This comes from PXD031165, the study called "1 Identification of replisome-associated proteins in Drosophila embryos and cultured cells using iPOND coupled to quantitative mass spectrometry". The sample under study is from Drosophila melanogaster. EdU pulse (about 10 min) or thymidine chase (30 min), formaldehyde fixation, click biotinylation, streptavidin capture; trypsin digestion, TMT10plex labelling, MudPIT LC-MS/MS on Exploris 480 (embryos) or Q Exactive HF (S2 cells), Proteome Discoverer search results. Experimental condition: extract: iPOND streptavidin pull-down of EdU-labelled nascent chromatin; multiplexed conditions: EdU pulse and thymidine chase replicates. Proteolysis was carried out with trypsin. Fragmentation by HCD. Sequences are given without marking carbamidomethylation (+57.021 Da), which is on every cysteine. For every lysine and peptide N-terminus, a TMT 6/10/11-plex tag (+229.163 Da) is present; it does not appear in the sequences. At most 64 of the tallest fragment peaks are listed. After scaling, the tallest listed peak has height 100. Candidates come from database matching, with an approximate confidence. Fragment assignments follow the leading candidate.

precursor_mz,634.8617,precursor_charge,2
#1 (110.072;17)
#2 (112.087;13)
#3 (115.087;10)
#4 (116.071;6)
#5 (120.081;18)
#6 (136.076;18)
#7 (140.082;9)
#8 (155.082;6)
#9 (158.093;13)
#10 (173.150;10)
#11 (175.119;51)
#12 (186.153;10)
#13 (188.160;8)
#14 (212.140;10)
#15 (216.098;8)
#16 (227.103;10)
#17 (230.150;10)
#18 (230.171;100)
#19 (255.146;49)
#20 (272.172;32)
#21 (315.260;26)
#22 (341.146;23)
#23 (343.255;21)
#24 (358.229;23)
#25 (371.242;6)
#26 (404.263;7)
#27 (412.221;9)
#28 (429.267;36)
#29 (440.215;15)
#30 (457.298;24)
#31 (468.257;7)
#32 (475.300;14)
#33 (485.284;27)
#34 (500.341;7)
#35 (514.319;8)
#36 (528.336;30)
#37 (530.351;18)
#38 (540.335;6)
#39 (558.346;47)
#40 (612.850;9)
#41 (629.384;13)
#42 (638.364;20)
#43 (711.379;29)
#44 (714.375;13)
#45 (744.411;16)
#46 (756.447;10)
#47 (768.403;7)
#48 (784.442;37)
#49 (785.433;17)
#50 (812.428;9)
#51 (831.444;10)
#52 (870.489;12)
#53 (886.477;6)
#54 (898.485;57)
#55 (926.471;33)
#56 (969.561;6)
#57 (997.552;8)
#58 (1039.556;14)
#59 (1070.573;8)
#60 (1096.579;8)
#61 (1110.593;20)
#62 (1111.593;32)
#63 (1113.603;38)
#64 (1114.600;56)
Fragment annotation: 112.087 is immonium R-NH3, 158.093 is y1-NH3, 175.119 is y1, 216.098 is internal NT, 227.103 is internal PE, 230.171 is whole tag, 255.146 is y2-NH3, 272.172 is y2, 315.260 is a1, 341.146 is internal PEN, 343.255 is b1, 371.242 is y3, 440.215 is internal PENV, 457.298 is b2, 468.257 is y4-NH3, 485.284 is y4, 530.351 is a3, 540.335 is b3-H2O, 558.346 is b3, 711.379 is y6, 756.447 is a5, 784.442 is b5, 812.428 is y7, 870.489 is a6, 898.485 is b6, 926.471 is y8, 969.561 is a7, 997.552 is b7
Assignment: INTPENVPR
How sure: high, 99%
Modified residues: only the fixed ones | Elemental formula: C52[13C]4H94N15[15N]O17 | Cleavages seen: 7 of 8 | From protein: Structural maintenance of chromosomes protein (glu, Q9U6I2) | Measured neutral mass: 1267.709 Da | Residues the ladder does not order: P4-E5